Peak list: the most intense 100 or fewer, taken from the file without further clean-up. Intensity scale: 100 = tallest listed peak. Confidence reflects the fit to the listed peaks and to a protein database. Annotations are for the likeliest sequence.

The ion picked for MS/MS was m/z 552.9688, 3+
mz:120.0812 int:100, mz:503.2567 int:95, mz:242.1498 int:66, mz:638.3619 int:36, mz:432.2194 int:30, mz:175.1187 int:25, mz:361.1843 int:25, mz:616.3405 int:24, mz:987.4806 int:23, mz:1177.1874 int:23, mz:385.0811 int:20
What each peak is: 175.12 -> y1, 242.15 -> b3, 361.18 -> y3, 432.22 -> y4, 503.26 -> y5, 616.34 -> y6, 987.48 -> y10
Suggested sequence: GALLTTIGDQAIAAGER (confidence 0.90)
Modifications: none
Molecular formula: C70H121N21O25
Precursor error: +0.2 ppm
Matched intensity: 62%
Bond coverage: 7 of 16
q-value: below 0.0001
Order not shown by the fragments: G1-L3, L4-I7, G8-A11, G15-E16

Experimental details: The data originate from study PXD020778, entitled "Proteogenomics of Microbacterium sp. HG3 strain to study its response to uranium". Sampled organism(s): Microbacterium sp. Enzymatic digestion was performed using trypsin. Measurements were performed with Q Exactive HF as the instrument.